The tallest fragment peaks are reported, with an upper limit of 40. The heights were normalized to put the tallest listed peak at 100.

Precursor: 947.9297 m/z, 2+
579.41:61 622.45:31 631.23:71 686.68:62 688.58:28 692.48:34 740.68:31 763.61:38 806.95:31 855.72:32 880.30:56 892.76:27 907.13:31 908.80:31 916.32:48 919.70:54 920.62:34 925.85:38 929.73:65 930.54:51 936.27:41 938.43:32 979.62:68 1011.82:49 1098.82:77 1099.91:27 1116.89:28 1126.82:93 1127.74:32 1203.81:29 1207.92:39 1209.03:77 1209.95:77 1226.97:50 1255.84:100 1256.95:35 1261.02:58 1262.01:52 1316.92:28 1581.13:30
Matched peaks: y(5) (579.41); y(6) (692.48); y(7) (763.61); y(8) (892.76); y(9) (979.62); y(10) (1126.82); y(11) (1255.84); b(7) (916.32); b(10) (1203.81); b(11) (1316.92); b(5)-H2O (622.45); y(10) iso1 (1127.74); y(11) iso1 (1256.95)
Proposed peptides:
1) YDM[Oxidation]TLEFSEAIFGAER (90%)
Mods: oxidation on M3; Error: -0.3 ppm; Backbone bonds with an ion: 7 of 15; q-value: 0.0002; Organism: Selaginella moellendorffii; Observed mass: 1893.845 Da

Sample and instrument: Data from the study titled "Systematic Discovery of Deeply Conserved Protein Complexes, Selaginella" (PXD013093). Organism: Selaginella moellendorffii. Sample details: run type: fraction series; material: green tissue; extract: native protein extract, size exclusion chromatography; fraction: SEC fraction 05. The digest was prepared with trypsin. Source instrument: Orbitrap Fusion Lumos. Expect fragment mass errors of up to 0.5 m/z.